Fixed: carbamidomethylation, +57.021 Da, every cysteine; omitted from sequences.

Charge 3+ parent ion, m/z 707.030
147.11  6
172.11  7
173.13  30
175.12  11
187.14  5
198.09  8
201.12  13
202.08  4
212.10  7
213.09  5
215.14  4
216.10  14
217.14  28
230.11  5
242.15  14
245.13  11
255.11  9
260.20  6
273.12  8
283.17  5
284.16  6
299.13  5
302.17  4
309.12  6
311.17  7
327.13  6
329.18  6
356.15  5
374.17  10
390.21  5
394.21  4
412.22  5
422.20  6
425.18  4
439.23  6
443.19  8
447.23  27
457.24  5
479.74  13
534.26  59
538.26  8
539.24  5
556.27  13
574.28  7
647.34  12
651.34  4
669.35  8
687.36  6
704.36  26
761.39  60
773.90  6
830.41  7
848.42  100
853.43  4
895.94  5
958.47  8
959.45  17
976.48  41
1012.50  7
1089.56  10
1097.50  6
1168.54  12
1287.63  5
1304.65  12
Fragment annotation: 175.12: y1 +R, 390.21: y3 +SQ, 447.23: y4 +G, 534.26: y5 +S, 647.34: y6 +L, 704.36: y7 +G, 761.39: y8 +G, 848.42: y9 +S, 976.48: y10 +Q, 1089.56: y11 +L, 1304.65: y14 +GGT, 273.12: b3 +GSQ, 374.17: b4 +T, 574.28: b6 +SL, 687.36: b7 +L, 830.41: y9-H2O, 958.47: y10-H2O, 959.45: y10-NH3, 479.74: y10-H2O++, 1287.63: y14-NH3, 255.11: b3-H2O, 356.15: b4-H2O, 443.19: b5-H2O, 556.27: b6-H2O, 669.35: b7-H2O, 1012.50: b11-H2O, 173.13: int(SL-CO), 187.14: int(TL-CO), 198.09: int(SQ-H2O), 201.12: int(SL), 202.08: int(SGG), 212.10: int(QT-H2O), 215.14: int(TL), 216.10: int(SQ), 230.11: int(QT), 242.15: int(LQ), 284.16: int(TSL-H2O), 302.17: int(TSL), 311.17: int(LQS-H2O), 329.18: int(LQS)
Possible sequences:
1. GSQTSLLQGGTLQSGGLSGSQR (high, 99%)
Modified residues: none
Elemental formula: C85H147N29O34
Intensity explained: 79%
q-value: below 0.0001
From protein: Desmoglein-2-like (LOC115592030, A0A671UXE2)
Position in protein: 1040-1061
Protein's organism: Sparus aurata
Observed mass: 2118.068 Da

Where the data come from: The sample originates from Sparus aurata. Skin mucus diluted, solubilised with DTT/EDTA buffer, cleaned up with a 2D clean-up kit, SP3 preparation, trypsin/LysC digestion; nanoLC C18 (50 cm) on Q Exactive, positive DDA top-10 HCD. Experimental condition: material: skin mucus; treatment: hypoxia. Protease: trypsin. The instrument used was Q Exactive.